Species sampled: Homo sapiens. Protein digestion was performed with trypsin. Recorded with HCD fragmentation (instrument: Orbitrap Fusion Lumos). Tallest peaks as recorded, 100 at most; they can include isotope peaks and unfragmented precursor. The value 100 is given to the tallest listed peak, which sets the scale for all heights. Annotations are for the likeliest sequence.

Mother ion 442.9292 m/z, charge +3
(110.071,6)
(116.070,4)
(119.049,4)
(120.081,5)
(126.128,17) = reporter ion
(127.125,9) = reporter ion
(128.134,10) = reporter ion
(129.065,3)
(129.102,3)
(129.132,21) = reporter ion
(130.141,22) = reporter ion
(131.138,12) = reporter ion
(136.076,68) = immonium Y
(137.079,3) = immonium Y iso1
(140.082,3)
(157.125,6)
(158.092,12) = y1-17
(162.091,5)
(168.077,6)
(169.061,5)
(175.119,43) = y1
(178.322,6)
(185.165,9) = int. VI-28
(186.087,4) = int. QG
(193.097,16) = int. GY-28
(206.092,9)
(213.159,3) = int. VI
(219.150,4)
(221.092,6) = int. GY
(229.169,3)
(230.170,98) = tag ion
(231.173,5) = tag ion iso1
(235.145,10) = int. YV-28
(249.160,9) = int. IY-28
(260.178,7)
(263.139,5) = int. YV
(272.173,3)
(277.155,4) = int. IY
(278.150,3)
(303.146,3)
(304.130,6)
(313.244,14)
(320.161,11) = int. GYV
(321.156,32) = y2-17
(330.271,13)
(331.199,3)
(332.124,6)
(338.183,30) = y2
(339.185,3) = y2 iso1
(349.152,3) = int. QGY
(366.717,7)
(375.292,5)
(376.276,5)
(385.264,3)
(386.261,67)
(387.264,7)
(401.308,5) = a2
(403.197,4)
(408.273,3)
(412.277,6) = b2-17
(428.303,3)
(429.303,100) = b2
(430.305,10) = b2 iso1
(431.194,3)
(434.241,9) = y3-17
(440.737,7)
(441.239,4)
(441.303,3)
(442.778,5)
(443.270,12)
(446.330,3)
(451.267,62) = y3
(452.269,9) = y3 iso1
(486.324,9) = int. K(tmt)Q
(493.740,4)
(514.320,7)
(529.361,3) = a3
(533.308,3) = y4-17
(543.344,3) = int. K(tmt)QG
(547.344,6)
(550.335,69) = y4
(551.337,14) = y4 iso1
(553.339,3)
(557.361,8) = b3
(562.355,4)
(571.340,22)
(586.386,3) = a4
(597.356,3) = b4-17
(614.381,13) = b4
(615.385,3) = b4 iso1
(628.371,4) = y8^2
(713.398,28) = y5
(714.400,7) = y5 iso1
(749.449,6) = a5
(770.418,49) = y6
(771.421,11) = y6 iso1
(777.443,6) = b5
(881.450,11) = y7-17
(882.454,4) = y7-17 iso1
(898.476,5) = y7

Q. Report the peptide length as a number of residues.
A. It contains 9 residues.

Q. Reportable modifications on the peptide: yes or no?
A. Yes - a TMT 6/10/11-plex tag on K2.

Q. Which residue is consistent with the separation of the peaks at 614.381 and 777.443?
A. The match is tyrosine (Y): gap 163.062, residue mass 163.063.

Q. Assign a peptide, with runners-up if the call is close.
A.
  AK(tmt)QGYVIYR (prob. 0.99)

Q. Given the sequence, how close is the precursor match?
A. The expected m/z is 442.9292, making the error -0.1 ppm.

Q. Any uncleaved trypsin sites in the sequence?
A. 1 skipped, after K2.